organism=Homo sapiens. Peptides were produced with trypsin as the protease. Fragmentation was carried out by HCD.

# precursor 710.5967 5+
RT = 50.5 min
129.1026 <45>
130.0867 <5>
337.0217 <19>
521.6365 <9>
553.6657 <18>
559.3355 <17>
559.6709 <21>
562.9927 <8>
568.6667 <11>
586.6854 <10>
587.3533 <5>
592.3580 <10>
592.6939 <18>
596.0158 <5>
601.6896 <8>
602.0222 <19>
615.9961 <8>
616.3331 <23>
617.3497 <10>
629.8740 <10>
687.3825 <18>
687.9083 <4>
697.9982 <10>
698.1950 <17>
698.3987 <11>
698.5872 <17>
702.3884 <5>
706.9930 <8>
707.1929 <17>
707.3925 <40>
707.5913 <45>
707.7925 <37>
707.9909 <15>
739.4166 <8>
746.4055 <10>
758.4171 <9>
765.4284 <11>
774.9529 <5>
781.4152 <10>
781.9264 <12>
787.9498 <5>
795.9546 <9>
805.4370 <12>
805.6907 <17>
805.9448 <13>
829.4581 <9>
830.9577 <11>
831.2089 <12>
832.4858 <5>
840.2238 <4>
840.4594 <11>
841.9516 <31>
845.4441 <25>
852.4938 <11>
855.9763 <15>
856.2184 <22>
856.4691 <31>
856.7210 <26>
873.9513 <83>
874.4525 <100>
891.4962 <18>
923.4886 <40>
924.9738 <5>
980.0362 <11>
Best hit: KTTPGFRLVEKYGLLVGGAASHRYDLGGLVM(ox)VK, 90%
Chemical formula: C161H262N44O44S; Share of listed intensity explained: 51%; Observed mass: 3547.947 Da; Residues the ladder does not order: K1-G13, G18-A19, A20-S21, H22-D25, L26-K33
Explained peaks:
129.1026 <45> "y1-H2O"
130.0867 <5> "y1-NH3"
337.0217 <19> "unassigned"
521.6365 <9> "unassigned"
553.6657 <18> "unassigned"
559.3355 <17> "unassigned"
559.6709 <21> "unassigned"
562.9927 <8> "unassigned"
568.6667 <11> "b15³⁺"
586.6854 <10> "unassigned"
587.3533 <5> "unassigned"
592.3580 <10> "unassigned"
592.6939 <18> "unassigned"
596.0158 <5> "unassigned"
601.6896 <8> "b16³⁺"
602.0222 <19> "unassigned"
615.9961 <8> "y18³⁺"
616.3331 <23> "unassigned"
617.3497 <10> "unassigned"
629.8740 <10> "unassigned"
687.3825 <18> "unassigned"
687.9083 <4> "unassigned"
697.9982 <10> "unassigned"
698.1950 <17> "unassigned"
698.3987 <11> "unassigned"
698.5872 <17> "unassigned"
702.3884 <5> "y12²⁺"
706.9930 <8> "prec-H2O⁵⁺"
707.1929 <17> "prec-NH3⁵⁺"
707.3925 <40> "prec-NH3⁵⁺ 13C"
707.5913 <45> "prec-NH3⁵⁺ 13C2"
707.7925 <37> "prec-NH3⁵⁺ 13C3"
707.9909 <15> "unassigned"
739.4166 <8> "b13²⁺"
746.4055 <10> "unassigned"
758.4171 <9> "unassigned"
765.4284 <11> "unassigned"
774.9529 <5> "unassigned"
781.4152 <10> "y14²⁺"
781.9264 <12> "unassigned"
787.9498 <5> "unassigned"
795.9546 <9> "b14²⁺"
805.4370 <12> "unassigned"
805.6907 <17> "unassigned"
805.9448 <13> "unassigned"
829.4581 <9> "unassigned"
830.9577 <11> "unassigned"
831.2089 <12> "unassigned"
832.4858 <5> "y8"
840.2238 <4> "unassigned"
840.4594 <11> "unassigned"
841.9516 <31> "y17-CH4SO²⁺"
845.4441 <25> "y16²⁺"
852.4938 <11> "b15²⁺"
855.9763 <15> "unassigned"
856.2184 <22> "unassigned"
856.4691 <31> "unassigned"
856.7210 <26> "unassigned"
873.9513 <83> "y17²⁺"
874.4525 <100> "y17²⁺ 13C"
891.4962 <18> "unassigned"
923.4886 <40> "y18²⁺"
924.9738 <5> "unassigned"
980.0362 <11> "y19²⁺"